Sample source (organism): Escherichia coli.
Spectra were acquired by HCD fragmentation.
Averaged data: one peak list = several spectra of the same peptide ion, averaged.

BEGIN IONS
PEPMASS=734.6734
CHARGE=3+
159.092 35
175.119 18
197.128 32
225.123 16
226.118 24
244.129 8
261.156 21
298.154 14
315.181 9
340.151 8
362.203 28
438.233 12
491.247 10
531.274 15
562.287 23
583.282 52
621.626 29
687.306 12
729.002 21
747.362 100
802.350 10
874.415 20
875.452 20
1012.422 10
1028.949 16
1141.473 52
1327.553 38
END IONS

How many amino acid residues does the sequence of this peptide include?
Peptide length = 19 residues.

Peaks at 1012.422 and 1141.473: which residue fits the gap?
The residue matching the gap of 129.051 is glutamate (E), residue mass 129.043.

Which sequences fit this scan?
Q[Gln->pyro-Glu]LDN[Deamidated]GQSREEWKGQAETNK
Estimated confidence: near certain

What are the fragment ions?
261.156 y2, 362.203 y3, 491.247 y4, 562.287 y5, 747.362 y7, 875.452 y8, 438.233 y8++, 531.274 y9++, 874.415 y15++, 621.626 y16+++, 225.123 b2, 340.151 b3, 1012.422 b9, 1141.473 b10, 1327.553 b11, 244.129 y2-NH3, 197.128 a2, 729.002 prec-NH3+++, 315.181 WK internal, 159.092 imm. W